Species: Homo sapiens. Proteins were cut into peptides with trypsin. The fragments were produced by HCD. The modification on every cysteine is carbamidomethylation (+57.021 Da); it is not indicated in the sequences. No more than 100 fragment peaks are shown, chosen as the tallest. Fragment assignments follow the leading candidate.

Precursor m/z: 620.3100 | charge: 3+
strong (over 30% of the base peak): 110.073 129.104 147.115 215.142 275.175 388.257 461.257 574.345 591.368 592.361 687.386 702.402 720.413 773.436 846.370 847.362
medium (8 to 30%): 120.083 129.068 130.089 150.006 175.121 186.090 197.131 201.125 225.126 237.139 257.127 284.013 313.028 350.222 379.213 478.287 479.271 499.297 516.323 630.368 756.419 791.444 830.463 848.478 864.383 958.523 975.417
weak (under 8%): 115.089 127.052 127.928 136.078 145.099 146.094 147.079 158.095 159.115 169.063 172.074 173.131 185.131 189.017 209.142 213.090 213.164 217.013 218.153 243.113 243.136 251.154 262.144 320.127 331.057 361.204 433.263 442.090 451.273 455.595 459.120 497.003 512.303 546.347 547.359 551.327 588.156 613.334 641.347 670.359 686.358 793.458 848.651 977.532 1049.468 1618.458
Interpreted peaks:
m/z 129.104: y1-H2O
m/z 130.089: y1-NH3
m/z 147.115: y1
m/z 201.125: y2-NH3
m/z 218.153: y2
m/z 275.175: y3
m/z 388.257: y4
m/z 499.297: y5-NH3
m/z 516.323: y5
m/z 613.334: y6-NH3
m/z 630.368: y6
m/z 670.359: y7-NH3
m/z 687.386: y7
Ranked matches:
- (+42.01)-EIVLTQTGQCGNQIGAK [0.90]
Modified residues: acetylation on the N-terminus | Elemental formula: C77H131N23O28S | Explained intensity: 26% | Organism: Homo sapiens | Residues the ladder does not order: E1-C10